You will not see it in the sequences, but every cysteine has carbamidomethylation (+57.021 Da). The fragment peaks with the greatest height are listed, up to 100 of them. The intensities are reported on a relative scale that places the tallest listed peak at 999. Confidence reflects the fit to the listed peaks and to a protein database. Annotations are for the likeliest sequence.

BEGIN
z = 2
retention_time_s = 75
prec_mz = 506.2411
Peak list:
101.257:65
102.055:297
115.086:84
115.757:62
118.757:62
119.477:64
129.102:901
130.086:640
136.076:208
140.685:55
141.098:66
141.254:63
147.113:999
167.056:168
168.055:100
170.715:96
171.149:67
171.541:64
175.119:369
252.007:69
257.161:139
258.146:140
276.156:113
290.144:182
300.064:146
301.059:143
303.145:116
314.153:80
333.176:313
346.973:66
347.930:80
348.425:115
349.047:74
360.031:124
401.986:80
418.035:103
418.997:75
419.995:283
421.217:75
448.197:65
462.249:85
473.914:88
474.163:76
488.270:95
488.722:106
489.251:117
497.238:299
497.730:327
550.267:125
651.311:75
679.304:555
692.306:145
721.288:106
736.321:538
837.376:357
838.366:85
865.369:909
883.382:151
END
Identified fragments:
147.113  y1
276.156  y2
333.176  y3
692.306  y6
550.267  b4
679.304  b5
736.321  b6
865.369  b7
129.102  y1-18
130.086  y1-17
258.146  y2-18
303.145  b2-17
421.217  a3
651.311  a5
837.376  a7
497.238  prec-18^2
497.730  prec-17^2
102.055  E immonium
136.076  Y immonium
Possible identities:
1. YRETEGEK, probability 99%
Modifications: none
Elemental formula: C42H66N12O17
Explained intensity: 63%
Bond coverage: 5 of 7
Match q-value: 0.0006
Observed mass: 1010.468 Da
Order taken from the database: Y1-R2, E3-T4

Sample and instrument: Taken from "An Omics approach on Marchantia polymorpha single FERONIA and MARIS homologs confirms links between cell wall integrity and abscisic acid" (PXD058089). Species: Marchantia polymorpha. The sample: run type: fraction series; material: thallus with rhizoids; pooled conditions: Tak-1, Tak-2, Mpfer-1, Mpmri-1; extract: strong cation exchange fractionation; fraction: SCX fraction 7. The digesting enzyme was trypsin. Precursors were fragmented using HCD; instrument: Q Exactive Plus.